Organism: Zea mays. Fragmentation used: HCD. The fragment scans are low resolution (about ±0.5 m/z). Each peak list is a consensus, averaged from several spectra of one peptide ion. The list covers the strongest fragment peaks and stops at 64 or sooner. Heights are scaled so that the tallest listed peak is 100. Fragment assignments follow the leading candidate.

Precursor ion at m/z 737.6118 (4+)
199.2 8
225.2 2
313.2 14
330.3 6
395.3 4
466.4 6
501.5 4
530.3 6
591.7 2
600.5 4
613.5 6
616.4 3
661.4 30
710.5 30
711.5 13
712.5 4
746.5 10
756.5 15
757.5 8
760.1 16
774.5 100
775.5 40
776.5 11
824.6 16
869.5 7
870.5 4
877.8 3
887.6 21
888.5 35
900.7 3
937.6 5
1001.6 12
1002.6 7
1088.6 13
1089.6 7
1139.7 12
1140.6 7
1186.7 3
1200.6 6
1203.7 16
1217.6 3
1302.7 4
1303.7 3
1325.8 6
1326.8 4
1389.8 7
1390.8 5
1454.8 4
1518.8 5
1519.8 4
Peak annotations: 661.4 [y5], 774.5 [y6 +L], 888.5 [y7 +N], 1088.6 [y9 +SL], 1203.7 [y10 +D], 1302.7 [y11 +V], 1389.8 [y12 +S], 1518.8 [y13 +E], 760.1 [y13^2], 887.6 [b8], 1217.6 [b11 +NES], 1186.7 [y10-NH3], 900.7 [y16-H2O^2], 869.5 [b8-H2O], 1200.6 [b11-NH3], 746.5 [a7], 756.5 [y6-H2O or b7-H2O], 1001.6 [y8 or b9], 775.5 [y6+i], 1089.6 [y9+i], 1303.7 [y11+i], 1390.8 [y12+i], 1519.8 [y13+i]
Call: GHSYSEIINESVIESVDSLNLFMHAR, probability 90%
Modifications: none
Elemental formula: C128H199N35O43S
Order not fixed by the main ion series: G1-I8, N9-S11, V12-I13, S18-L19, F22-R26